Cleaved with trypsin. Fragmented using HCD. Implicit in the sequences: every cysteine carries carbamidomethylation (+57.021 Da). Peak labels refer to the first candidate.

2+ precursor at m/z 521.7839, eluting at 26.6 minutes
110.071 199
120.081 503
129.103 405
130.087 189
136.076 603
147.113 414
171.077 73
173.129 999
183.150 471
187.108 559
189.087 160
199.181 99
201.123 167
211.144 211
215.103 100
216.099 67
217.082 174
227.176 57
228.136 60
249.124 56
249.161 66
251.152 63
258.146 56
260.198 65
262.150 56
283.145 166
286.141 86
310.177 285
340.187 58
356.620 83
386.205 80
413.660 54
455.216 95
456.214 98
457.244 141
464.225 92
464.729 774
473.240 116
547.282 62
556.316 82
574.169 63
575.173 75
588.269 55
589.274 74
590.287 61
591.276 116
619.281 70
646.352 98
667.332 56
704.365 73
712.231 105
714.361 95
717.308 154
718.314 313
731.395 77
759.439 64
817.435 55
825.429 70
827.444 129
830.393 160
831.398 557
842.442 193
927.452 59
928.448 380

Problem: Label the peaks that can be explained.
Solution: imm. F = 120.081; y1-H2O = 129.103; y1-NH3 = 130.087; imm. Y = 136.076; y1 = 147.113; a2 = 173.129; b2 = 201.123; y2 = 310.177; int NTAV = 386.205; y3 = 457.244; y4 = 556.316; y7 = 842.442

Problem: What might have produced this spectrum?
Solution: SLNTAVFYK, probability 0.99